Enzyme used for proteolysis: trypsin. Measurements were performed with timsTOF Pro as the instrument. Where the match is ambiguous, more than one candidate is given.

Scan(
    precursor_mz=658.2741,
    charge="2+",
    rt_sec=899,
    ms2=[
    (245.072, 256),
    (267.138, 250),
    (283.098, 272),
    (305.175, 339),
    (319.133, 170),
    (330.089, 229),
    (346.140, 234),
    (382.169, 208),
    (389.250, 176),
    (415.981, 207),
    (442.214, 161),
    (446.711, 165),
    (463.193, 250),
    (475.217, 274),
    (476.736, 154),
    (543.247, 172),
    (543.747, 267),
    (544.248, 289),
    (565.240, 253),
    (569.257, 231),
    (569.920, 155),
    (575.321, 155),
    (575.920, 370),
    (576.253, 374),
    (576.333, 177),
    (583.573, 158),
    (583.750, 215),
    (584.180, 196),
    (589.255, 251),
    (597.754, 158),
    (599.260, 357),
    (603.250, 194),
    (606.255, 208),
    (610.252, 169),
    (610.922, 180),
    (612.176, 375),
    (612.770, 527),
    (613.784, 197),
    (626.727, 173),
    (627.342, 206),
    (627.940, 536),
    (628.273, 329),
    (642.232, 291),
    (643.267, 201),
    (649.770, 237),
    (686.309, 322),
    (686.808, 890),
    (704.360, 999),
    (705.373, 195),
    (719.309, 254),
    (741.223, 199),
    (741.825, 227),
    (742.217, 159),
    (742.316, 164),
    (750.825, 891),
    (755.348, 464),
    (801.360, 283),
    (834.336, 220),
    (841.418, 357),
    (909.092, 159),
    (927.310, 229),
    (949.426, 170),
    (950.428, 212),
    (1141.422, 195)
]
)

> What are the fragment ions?
- 389.250: y3 +ITR
- 575.321: y4 +W
- 704.360: y5 +E
- 841.418: y6 +H
- 543.247: y8^2+ +DE
- 612.176: b5
- 741.223: b6 +E
- 927.310: b7 +W
- 1141.422: b9 +IT
- 476.736: y7-H2O^2+
- 649.770: p-NH3^2+

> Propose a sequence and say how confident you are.
DDDEHEWITR
Estimated probability: 0.99

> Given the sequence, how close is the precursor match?
The mass error is -10.6 ppm, as the calculated m/z is 658.2811.

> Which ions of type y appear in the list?
y3, y4, y5, y6 and y8.

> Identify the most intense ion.
m/z 704.360 represents y5, namely the last 5 residues (EWITR), charge 1+.